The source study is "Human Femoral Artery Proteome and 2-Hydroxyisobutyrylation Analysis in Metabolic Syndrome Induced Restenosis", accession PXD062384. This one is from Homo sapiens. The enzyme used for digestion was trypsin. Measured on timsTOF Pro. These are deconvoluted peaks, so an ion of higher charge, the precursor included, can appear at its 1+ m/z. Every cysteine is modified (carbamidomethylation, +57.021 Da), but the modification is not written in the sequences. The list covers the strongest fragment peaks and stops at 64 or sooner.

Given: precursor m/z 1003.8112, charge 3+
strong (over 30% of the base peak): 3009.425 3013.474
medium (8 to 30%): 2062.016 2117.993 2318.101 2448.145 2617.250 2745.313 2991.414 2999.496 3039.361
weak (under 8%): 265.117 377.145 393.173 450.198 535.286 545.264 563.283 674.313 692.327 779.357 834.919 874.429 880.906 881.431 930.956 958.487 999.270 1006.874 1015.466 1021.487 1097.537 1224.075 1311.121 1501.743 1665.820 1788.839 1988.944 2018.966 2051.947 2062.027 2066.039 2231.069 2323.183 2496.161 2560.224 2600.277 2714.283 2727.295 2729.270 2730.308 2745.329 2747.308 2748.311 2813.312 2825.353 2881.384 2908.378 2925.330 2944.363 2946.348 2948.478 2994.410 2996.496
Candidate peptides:
* TYQGLESLEEVCVYHSGVPIFHEGMK, 90%
Chemical formula: C134H201N33O42S2; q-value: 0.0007; Neutral mass: 3008.412 Da
Explained peaks: 265.12 is b2; 393.17 is b3; 450.20 is b4; 535.29 is a5; 563.28 is b5; 674.31 is b6-H2O; 692.33 is b6; 779.36 is b7; 874.43 is b8-H2O; 958.49 is y8; 1021.49 is b9; 1097.54 is y10-NH3; 1224.08 is y21(2+); 1501.74 is y13; 1988.94 is y17; 2051.95 is b18; 2117.99 is y18; 2231.07 is y19; 2318.10 is y20; 2560.22 is y22; 2617.25 is y23; 2714.28 is b24-H2O; 2727.30 is y24-H2O; 2745.31 is y24; 2908.38 is y25; 3009.43 is precursor